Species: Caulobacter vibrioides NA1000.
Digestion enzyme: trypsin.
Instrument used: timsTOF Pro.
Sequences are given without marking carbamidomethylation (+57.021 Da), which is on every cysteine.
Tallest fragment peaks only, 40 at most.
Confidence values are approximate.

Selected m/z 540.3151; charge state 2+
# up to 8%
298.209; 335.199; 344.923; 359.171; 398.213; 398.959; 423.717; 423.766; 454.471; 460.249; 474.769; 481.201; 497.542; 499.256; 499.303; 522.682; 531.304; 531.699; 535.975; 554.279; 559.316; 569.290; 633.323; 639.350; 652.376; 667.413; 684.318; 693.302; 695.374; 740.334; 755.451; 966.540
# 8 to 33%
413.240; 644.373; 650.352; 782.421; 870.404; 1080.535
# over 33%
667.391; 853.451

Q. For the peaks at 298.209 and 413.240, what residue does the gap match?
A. With a residue mass of 115.027, aspartate (D) matches the gap of 115.031.

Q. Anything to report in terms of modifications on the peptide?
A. No, nothing to report.

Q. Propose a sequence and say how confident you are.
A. LLADPANPLR
How sure: near certain

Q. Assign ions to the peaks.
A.
298.21 → b3
413.24 → b4
474.77 → y9-H2O^2+
499.30 → y4
531.30 → p-H2O^2+
650.35 → y6-NH3
667.39 → y6
695.37 → b7
782.42 → y7
853.45 → y8
966.54 → y9

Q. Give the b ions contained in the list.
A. b3, b4 and b7.

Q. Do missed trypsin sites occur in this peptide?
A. It has none.